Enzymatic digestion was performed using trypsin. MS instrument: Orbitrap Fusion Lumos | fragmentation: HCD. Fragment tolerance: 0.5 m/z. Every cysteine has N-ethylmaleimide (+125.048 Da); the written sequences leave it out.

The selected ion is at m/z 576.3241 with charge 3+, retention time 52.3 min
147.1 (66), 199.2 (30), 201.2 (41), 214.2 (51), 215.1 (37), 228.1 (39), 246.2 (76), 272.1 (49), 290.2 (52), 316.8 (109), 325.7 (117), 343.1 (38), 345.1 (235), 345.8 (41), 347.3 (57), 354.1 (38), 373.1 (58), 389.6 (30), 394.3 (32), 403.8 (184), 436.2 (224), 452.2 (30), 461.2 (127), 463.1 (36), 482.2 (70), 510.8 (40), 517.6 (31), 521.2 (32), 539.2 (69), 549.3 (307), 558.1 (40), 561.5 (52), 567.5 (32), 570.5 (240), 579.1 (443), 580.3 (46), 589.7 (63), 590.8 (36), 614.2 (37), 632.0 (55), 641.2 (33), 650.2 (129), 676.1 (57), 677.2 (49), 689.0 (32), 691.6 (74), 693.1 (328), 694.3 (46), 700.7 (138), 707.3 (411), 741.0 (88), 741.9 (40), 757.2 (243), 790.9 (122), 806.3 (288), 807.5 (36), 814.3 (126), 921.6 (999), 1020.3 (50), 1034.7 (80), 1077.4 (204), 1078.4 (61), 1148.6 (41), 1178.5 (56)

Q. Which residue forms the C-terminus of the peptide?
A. K (lysine).

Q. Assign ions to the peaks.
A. y_1 147.1, y_2-H2O 228.1, y_2 246.2, b_6-H2O²⁺ 316.8, b_6²⁺ 325.7, y_3 345.1, b_8²⁺ or y_7²⁺ 403.8, b_4 436.2, y_8²⁺ or b_9²⁺ 461.2, y_4 482.2, y_9²⁺ 510.8, b_10²⁺ 517.6, y_10²⁺ 539.2, b_5 549.3, prec-H2O³⁺ 570.5, y_5 579.1, y_5 13C 580.3, y_11²⁺ 589.7, b_6 650.2, y_6 693.1, y_6 13C 694.3, b_7 707.3, b_14²⁺ 741.0, b_15²⁺ 790.9, b_8 or y_7 806.3, y_8 or b_9 921.6, y_10 1077.4, y_10 13C 1078.4, b_11 1148.6, y_11 1178.5

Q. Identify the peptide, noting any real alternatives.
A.
#1 HGIQITGVDINPHVVK - 99%

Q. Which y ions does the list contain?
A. y1, y2, y3, y4, y5, y6, y9, y10 and y11.

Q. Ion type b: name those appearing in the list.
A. b4, b5, b6, b7, b10, b11, b14 and b15.

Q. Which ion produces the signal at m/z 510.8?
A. Assignment for m/z 510.8: y_9²⁺, i.e. the last 9 residues (VDINPHVVK), charge 2+.

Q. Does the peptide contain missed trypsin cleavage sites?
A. Zero missed sites.